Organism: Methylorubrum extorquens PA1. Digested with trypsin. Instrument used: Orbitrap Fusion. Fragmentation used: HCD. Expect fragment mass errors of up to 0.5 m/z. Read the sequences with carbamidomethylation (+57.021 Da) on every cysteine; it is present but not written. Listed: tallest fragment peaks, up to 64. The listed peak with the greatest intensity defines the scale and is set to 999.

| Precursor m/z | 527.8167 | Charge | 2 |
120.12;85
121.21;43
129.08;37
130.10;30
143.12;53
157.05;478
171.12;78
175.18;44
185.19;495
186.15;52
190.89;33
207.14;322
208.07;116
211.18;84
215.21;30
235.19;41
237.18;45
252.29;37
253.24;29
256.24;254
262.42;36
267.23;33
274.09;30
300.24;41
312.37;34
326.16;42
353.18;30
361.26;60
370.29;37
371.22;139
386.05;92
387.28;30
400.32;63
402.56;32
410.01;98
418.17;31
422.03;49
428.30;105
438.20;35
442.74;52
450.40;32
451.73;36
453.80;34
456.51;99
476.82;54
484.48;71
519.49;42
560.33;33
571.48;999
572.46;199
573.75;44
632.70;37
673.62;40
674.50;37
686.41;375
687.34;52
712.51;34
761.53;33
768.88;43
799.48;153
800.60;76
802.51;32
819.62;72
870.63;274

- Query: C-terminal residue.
  Arginine, i.e. R.

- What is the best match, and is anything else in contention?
  1. LAALDPIVSR, 99%

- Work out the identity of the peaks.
  157.05 = a2 or y1-18, 175.18 = y1, 185.19 = b2, 256.24 = b3, 361.26 = y3, 400.32 = y7^2, 484.48 = b5, 571.48 = y5, 572.46 = y5 iso1, 686.41 = y6, 687.34 = y6 iso1, 799.48 = y7, 800.60 = y7 iso1, 870.63 = y8

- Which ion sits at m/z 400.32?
  m/z 400.32 = y7^2; the last 7 residues (LDPIVSR), charge 2+.